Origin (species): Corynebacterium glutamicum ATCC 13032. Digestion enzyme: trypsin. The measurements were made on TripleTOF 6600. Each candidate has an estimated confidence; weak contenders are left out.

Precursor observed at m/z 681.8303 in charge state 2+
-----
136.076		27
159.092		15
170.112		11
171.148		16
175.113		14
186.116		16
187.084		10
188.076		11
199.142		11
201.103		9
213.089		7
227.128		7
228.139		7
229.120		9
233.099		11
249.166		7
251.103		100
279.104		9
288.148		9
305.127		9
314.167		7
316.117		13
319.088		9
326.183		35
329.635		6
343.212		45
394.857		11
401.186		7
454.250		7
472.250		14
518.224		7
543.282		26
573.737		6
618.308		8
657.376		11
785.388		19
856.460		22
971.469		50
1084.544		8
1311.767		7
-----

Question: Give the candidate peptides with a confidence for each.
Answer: {"DYIDAELAEPAR": "confident"}

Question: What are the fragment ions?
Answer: 251.103 -> a2, 971.469 -> y9, 343.212 -> y3, 326.183 -> y3-NH3, 136.076 -> imm. Y, 543.282 -> y5, 856.460 -> y8, 472.250 -> y4, 1084.544 -> y10, 314.167 -> internal AEL, 454.250 -> y4-H2O

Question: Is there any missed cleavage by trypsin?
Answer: There are none.

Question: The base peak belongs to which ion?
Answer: Ion: a2. m/z: 251.103. Corresponds to the first 2 residues (DY), charge 1+, minus CO.

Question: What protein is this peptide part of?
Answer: Exopolyphosphatase (Cgl0408, Q8NT99), residues 184 to 195.

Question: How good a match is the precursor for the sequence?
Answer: The mass error is -0.2 ppm, as the calculated m/z is 681.8304.